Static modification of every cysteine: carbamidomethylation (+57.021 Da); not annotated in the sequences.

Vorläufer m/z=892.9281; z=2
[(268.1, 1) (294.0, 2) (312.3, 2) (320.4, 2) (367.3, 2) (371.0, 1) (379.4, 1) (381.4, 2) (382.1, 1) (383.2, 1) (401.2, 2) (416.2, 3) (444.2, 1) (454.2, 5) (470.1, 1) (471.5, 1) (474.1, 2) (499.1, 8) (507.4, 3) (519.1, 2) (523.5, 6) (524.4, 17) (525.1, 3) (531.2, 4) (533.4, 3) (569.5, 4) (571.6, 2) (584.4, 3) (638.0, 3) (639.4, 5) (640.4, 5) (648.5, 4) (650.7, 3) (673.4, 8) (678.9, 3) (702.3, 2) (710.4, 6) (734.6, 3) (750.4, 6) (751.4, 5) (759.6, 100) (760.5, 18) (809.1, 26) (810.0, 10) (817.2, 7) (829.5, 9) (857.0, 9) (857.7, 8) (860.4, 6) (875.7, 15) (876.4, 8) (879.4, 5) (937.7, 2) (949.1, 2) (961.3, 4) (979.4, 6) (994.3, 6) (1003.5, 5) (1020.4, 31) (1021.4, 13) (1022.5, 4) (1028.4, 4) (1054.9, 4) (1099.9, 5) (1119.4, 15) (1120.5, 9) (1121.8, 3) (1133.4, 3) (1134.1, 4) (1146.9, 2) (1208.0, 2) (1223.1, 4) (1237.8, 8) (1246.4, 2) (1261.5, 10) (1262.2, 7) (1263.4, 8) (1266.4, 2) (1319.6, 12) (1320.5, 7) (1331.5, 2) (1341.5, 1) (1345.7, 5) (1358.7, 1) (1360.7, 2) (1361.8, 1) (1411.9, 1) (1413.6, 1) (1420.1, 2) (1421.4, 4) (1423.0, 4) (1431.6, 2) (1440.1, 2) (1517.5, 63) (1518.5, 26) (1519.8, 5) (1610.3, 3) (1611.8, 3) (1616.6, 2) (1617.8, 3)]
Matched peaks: {"y13++": 759.6, "y13+": 1517.5, "y8+": 1020.4, "y13+ iso1": 1518.5, "y14++": 809.1, "y4+": 524.4, "y9+": 1119.4, "y8+ iso1": 1021.4, "y11+": 1319.6, "b12+": 1261.5, "y9+ iso1": 1120.5, "y15++ or y7+": 857.7, "y6+": 710.4, "y5+": 639.4, "y14+ iso1": 1617.8, "y14+": 1616.6}
Top hit: APVPTGE[Methyl]VYFADSFDR (90%)
Calculated mass: 1783.8417 Da
Taxon: Homo sapiens
Observed mass: 1783.842 Da
Order not shown by the fragments: A1-P2, P4-T5, G6-E7, Y9-F10, S13-R16

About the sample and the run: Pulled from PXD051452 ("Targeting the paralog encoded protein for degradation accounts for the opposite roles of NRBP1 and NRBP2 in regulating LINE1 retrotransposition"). Taxonomy: Homo sapiens. Recorded for this sample: strain: MCF-7; material: cells; extract: immunoprecipitate, in-gel trypsin digest. Protease: trypsin. Fragments were measured at unit resolution, so match them within 0.5 m/z.